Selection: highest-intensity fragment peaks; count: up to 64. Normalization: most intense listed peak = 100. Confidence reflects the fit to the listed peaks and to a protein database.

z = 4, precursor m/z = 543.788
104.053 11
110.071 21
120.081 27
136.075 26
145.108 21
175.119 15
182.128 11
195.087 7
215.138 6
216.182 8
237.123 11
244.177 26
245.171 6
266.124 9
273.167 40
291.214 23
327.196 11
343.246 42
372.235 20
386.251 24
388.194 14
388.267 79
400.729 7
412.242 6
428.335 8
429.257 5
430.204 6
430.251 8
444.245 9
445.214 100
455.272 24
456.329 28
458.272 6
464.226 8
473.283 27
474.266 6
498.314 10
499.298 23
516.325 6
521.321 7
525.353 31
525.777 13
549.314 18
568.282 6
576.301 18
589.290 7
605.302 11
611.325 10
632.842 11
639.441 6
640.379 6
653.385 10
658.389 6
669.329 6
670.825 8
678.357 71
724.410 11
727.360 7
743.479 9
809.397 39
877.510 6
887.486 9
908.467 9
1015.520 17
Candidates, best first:
1) [iTRAQ4plex]-QLYEMVLTYSFHQPK[iTRAQ4plex] [99%]
Mods: an iTRAQ 4-plex tag on the N-terminus and an iTRAQ 4-plex tag on K15
Elemental formula: C96[13C]6H154N22[15N]2O26S
Calculated monoisotopic mass: 2171.1329 Da
Explained intensity: 51%
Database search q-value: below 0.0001
Protein match: Tripeptidyl-peptidase 2 (Tpp2, Q64514)
Protein positions: 818-832
Taxon: Mus musculus
Measured neutral mass: 2171.123 Da
Order not fixed by the main ion series: none
Labelled peaks:
m/z 104.053: imm M
m/z 110.071: imm H
m/z 120.081: imm F
m/z 136.075: imm Y
m/z 145.108: intact tag
m/z 215.138: internal-LT
m/z 245.171: a1
m/z 266.124: internal-HQ
m/z 273.167: b1
m/z 291.214: y1
m/z 327.196: y4^2
m/z 386.251: b2
m/z 388.267: y2
m/z 400.729: y5^2
m/z 444.245: y6^2
m/z 498.314: y3-H2O
m/z 499.298: y3-NH3
m/z 516.325: y3
m/z 521.321: a3
m/z 525.777: y7^2
m/z 549.314: b3
m/z 576.301: y8^2
m/z 632.842: y9^2
m/z 653.385: y4
m/z 678.357: b4
m/z 809.397: b5
m/z 887.486: y6
m/z 908.467: b6

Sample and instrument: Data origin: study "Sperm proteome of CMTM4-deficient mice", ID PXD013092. The sample was sourced from Mus musculus. Experimental condition: material: sperm; itraq mix: Cmtm4 knockout and wild type. The digestion used trypsin. The experiment used Q Exactive as its mass spectrometer.